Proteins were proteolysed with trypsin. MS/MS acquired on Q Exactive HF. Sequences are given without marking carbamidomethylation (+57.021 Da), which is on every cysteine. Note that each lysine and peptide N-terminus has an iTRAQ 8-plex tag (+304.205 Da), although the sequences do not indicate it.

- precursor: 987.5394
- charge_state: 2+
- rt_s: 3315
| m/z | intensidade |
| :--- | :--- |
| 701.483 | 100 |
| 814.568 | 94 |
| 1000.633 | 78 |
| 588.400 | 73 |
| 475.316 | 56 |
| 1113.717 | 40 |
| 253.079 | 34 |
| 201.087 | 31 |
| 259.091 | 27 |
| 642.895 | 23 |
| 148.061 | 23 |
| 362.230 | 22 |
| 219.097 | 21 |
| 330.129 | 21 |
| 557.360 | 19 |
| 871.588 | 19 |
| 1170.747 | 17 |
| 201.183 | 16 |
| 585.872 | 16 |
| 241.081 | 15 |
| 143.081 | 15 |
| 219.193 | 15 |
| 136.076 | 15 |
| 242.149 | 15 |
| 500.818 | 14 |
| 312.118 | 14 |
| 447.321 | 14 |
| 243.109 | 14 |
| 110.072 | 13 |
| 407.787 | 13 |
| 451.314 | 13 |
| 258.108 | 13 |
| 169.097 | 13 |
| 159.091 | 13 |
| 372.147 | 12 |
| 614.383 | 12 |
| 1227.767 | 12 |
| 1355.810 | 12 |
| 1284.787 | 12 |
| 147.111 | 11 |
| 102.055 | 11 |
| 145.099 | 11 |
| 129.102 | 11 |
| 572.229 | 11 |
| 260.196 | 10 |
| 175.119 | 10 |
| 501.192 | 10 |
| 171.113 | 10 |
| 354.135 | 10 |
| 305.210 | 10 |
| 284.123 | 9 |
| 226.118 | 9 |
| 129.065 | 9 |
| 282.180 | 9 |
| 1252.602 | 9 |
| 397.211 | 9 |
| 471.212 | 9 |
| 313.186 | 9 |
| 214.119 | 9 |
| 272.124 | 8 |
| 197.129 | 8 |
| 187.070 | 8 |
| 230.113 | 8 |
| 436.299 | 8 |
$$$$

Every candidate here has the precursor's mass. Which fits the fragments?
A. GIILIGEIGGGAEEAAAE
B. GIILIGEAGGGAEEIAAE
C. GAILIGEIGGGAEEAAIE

Pick A, GIILIGEIGGGAEEAAAE. b and y ions that find a matching peak: 14 for A, 9 for B and 2 for C.

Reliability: 99%
Annotated peaks:
  701.483 b4+
  814.568 b5+
  1000.633 b7+
  588.400 b3+
  475.316 b2+
  1113.717 b8+
  201.087 y2-H2O+
  259.091 int. EE
  148.061 y1+
  362.230 b1+
  219.097 y2+
  330.129 int. AEE
  871.588 b6+
  1170.747 b9+
  241.081 int. EE-H2O
  143.081 int. AA
  312.118 int. AEE-H2O
  447.321 a2+
  243.109 int. GGGA
  258.108 int. GAE
  1227.767 b10+
  1355.810 b12+
  1284.787 b11+
  102.055 Imm-E
  171.113 int. IG
  305.210 whole tag
  129.065 int. GA
  214.119 int. AAA
  272.124 y3-H2O+
  187.070 int. GE